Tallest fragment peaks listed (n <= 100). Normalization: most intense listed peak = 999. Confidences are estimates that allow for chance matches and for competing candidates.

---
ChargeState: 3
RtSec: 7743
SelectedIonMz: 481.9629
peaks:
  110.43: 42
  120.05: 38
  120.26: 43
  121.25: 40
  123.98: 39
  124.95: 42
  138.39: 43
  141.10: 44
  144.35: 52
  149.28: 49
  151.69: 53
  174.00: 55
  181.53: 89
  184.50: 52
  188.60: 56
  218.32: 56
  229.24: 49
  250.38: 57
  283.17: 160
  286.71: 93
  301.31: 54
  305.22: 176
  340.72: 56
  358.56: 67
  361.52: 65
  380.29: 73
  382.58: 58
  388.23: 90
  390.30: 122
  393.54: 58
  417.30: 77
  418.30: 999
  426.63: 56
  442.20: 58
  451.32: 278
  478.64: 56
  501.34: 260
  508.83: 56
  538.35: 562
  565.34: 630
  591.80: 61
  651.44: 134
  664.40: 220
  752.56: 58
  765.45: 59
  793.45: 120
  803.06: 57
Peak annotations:
- 305.22: cleaved tag
- 390.30: a1
- 418.30: b1
- 451.32: y1
- 501.34: b2-CH4SO
- 538.35: y2
- 565.34: b2
- 651.44: y3
- 664.40: b3
- 765.45: a4
- 793.45: b4
Candidate sequences:
#1 (tmtpro)-LM(ox)VELSK(tmtpro), 98%
Molecular formula: C52[13C]14H116N10[15N]4O18S
Explained intensity: 62%
From protein: T-complex protein 1 subunit epsilon (Cct5, P80316)
Protein positions: 90-96

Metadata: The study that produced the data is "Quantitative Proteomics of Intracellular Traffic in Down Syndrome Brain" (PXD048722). Sample origin: Mus musculus. The sample: strain: Ts65Dn x B6C3F1 offspring; material: cerebral cortex synaptic fraction; extract: Triton-insoluble synaptic fraction. The proteins underwent trypsin digestion. MS instrument: Orbitrap Fusion.